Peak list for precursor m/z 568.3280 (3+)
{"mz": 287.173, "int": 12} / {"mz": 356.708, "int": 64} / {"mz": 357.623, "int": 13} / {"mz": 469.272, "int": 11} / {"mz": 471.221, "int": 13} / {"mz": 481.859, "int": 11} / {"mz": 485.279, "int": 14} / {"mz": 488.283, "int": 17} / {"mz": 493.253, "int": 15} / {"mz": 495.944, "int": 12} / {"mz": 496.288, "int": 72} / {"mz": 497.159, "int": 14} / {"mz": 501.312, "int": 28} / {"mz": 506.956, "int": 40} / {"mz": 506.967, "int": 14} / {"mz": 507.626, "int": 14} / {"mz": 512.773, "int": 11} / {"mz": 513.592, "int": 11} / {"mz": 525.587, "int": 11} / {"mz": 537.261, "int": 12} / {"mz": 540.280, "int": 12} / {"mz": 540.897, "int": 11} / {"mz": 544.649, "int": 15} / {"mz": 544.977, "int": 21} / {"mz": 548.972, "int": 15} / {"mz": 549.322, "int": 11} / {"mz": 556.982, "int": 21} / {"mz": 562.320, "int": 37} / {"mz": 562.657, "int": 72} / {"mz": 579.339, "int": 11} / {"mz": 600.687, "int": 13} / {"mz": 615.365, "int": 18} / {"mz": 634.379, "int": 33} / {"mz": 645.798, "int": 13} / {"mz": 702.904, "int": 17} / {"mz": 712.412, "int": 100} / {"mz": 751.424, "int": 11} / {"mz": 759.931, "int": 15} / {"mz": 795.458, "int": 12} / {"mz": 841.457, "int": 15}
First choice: ALNHGLKKEPNVARVG [very strong]
Modified residues: none
Intensity explained: 65%
Backbone bonds with an ion: 11 of 15
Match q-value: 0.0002
Protein: Sphingomyelin phosphodiesterase (Smpd1, Q04519)
Measured neutral mass: 1701.962 Da
Stretches of unproven order: V12-G16
Interpreted peaks:
m/z 501.312: y5
m/z 615.365: y6
m/z 712.412: y7
m/z 356.708: y7^2+
m/z 841.457: y8
m/z 485.279: y9^2+
m/z 549.322: y10^2+
m/z 634.379: y12^2+
m/z 702.904: y13^2+
m/z 759.931: y14^2+
m/z 506.956: y14^3+
m/z 544.649: y15^3+
m/z 493.253: b5
m/z 496.288: b9^2+
m/z 751.424: y14-17^2+
m/z 562.320: precursor-18^3+
m/z 562.657: precursor-17^3+

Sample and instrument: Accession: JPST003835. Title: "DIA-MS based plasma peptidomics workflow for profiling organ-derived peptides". Sample origin: Mus musculus. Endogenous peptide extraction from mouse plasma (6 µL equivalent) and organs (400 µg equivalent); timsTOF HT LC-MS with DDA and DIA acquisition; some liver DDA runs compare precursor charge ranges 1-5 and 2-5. No enzymatic digestion preceded the measurement of these peptides. The instrument in this experiment was timsTOF HT.